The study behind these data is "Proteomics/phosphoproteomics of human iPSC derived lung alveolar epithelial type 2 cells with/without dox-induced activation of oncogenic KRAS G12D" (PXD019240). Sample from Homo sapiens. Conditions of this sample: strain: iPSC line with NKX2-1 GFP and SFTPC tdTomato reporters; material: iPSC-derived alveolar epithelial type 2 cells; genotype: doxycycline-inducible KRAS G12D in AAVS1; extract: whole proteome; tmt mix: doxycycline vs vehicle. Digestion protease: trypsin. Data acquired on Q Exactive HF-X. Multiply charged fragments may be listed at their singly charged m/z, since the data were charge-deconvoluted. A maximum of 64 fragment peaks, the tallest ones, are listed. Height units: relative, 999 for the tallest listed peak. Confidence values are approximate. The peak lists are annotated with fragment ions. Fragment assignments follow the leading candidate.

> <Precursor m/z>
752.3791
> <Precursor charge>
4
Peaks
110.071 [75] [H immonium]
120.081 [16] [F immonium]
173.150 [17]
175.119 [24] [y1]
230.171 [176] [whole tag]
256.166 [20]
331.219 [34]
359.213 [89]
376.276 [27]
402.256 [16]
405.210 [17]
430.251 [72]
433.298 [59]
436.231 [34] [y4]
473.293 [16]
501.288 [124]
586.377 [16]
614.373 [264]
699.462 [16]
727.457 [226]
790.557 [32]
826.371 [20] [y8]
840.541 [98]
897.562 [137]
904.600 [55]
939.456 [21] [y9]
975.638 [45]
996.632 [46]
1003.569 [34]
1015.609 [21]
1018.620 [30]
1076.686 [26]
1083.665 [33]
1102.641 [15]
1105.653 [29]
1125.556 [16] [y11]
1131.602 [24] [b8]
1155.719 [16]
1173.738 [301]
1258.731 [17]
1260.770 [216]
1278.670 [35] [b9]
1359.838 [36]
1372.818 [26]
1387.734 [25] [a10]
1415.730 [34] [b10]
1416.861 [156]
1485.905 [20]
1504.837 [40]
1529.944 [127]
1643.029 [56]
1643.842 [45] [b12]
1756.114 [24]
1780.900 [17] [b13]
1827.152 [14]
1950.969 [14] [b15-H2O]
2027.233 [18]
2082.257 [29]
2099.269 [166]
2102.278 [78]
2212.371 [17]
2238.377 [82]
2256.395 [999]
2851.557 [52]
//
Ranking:
1. (+229.16)-FVRPSADEFHLDHTSVLSTSDFGGR: 90%
PTMs: a TMT 6/10/11-plex tag on the N-terminus
Theoretical neutral mass: 3005.4834 Da
Intensity explained: 12%
Cleavages seen: 10 of 24
Protein's organism: Homo sapiens